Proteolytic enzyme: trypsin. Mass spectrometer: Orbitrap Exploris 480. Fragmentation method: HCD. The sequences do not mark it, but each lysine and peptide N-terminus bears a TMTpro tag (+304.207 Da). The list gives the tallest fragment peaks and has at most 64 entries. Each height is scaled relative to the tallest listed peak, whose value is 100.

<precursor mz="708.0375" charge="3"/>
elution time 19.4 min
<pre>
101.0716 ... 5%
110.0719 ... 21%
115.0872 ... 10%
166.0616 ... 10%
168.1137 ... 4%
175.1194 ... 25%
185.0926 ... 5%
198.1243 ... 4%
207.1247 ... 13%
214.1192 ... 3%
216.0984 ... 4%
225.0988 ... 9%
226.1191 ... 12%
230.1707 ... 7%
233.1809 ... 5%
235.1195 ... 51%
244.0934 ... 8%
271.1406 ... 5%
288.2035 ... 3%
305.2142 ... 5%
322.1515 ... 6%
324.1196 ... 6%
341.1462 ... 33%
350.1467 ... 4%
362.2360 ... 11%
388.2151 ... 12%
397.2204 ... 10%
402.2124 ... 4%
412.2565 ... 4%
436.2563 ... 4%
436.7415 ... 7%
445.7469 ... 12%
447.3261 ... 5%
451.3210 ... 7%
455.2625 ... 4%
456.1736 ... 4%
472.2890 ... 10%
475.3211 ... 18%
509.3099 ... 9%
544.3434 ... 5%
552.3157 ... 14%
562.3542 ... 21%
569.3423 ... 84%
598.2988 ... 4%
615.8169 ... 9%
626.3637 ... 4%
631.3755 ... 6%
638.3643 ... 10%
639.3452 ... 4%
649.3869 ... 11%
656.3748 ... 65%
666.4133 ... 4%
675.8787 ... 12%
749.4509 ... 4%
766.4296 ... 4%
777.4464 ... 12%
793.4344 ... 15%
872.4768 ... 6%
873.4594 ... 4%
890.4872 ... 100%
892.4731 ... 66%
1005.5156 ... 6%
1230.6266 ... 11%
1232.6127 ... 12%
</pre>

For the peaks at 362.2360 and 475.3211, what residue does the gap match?
The gap equals 113.0851 and corresponds to leucine or isoleucine (L/I), which has a residue mass of 113.0841.

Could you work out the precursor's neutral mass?
Subtract 1.00728 from the m/z and multiply the result by 3: 2121.091 Da.

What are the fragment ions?
y8 (890.4872), y5 (569.3423), b6 (892.4731), y6 (656.3748), int. PH (235.1195), int. QDP (341.1462), y1 (175.1194), Imm-H (110.0719), b3 (562.3542), b2 (475.3211), y7 (793.4344), y5-NH3 (552.3157), int. PH-CO (207.1247), y8(2+) (445.7469), y7-H2O(2+) (388.2151), int. PQ (226.1191), b5 (777.4464), b9 (1232.6127), b1 (362.2360), b4 (649.3869), y11 (1230.6266), y7(2+) (397.2204), y6-H2O (638.3643), y4 (472.2890), int. HS (225.0988), y11(2+) (615.8169), int. QD (244.0934), y8-H2O(2+) (436.7415), b4-H2O (631.3755), int. PHS (322.1515), y9 (1005.5156), y8-H2O (872.4768), a2 (447.3261), Imm-Q (101.0716), b3-H2O (544.3434), cleaved tag (305.2142), int. SP (185.0926), y4-NH3 (455.2625), int. SQ (216.0984), y8-NH3 (873.4594), int. DPH (350.1467), y6-NH3 (639.3452), int. DPQD (456.1736), a5 (749.4509), int. PQ-CO (198.1243), y2 (288.2035)

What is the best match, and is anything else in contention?
GLSSQDPQDPHSPPSLR (secure, 99%)